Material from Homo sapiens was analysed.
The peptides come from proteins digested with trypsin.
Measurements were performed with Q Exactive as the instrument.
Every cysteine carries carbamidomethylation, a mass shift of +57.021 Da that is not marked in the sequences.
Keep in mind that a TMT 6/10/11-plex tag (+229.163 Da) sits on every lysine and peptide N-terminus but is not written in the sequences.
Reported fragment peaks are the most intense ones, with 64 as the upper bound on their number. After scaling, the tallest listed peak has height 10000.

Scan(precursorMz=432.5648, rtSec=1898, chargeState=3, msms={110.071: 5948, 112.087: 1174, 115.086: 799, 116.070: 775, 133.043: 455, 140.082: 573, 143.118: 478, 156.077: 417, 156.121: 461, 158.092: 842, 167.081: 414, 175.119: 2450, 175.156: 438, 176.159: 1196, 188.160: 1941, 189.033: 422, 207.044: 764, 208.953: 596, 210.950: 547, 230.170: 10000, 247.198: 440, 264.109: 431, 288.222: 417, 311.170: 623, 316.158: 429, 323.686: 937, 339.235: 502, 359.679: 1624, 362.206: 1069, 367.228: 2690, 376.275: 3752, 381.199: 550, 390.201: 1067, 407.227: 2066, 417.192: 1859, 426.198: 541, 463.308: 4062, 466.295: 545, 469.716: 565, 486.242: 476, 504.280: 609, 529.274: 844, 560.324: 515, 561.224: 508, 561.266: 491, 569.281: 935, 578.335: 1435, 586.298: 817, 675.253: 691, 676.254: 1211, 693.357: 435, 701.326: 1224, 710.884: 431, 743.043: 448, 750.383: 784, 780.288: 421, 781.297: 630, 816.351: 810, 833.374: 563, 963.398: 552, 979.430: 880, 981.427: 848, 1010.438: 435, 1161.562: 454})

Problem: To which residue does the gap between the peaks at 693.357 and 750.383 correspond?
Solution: The residue mass of glycine (G) is 57.021, which matches the gap of 57.026.

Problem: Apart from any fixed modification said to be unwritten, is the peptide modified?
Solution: The answer is no.

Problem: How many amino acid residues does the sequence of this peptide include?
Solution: It has 7 residues.

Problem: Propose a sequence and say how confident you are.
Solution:
1) CRGDDSK [firm]

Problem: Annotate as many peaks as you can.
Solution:
mz,ion
376.275,y1
463.308,y2
578.335,y3
693.357,y4
750.383,y5
390.201,b1
359.679,b4^2
833.374,b5
417.192,b5^2
560.324,y3-H2O
529.274,b2-NH3
586.298,b3-NH3
701.326,b4-NH3
816.351,b5-NH3
362.206,a1
112.087,imm(R-NH3)
133.043,imm(C(cam))
230.170,intact tag

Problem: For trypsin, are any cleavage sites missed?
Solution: No cut occurred after R2, so the count is 1.

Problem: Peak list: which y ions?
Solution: y1, y2, y3, y4 and y5.

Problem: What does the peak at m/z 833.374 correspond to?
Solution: The peak at m/z 833.374 is the ion b5, which here means the first 5 residues (CRGDD), charge 1+.